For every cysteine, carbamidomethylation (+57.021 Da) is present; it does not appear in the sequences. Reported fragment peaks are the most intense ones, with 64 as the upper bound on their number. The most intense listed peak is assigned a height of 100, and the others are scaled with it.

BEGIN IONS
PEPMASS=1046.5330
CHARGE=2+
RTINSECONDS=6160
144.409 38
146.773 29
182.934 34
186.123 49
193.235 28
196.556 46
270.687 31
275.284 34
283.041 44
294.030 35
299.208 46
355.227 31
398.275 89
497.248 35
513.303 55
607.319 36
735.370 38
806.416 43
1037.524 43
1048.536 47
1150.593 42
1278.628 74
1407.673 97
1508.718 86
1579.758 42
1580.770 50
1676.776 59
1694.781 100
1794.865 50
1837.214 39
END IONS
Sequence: LGKVDATEETELAQEFGVR
Posterior probability: 99%
Also possible: none
Modifications: none | Molecular formula: C90H146N24O33 | Calculated mass: 2091.0484 Da | Precursor error: +1.4 ppm | Share of listed intensity explained: 65% | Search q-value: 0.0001 | Protein's organism: Sparus aurata | Precursor neutral mass: 2091.051 Da | Residues the ladder does not order: L1-K3, E9-T10, E11-L12, E15-R19
Labelled peaks:
GK internal	186.123
b_3	299.208
b_4	398.275
b_5	513.303
y_5	607.319
y_6	735.370
y_7	806.416
p-H2O^2	1037.524
y_9	1048.536
y_11	1278.628
y_12	1407.673
y_13	1508.718
y_14	1579.758
y_14+i	1580.770
y_15-H2O	1676.776
y_15	1694.781

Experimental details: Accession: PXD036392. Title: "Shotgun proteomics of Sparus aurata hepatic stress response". The sample under study is from Sparus aurata. Conditions of this sample: material: liver; trial: net handling; time: 45 days. The proteins had been digested by trypsin. Note that the instrument was Q Exactive.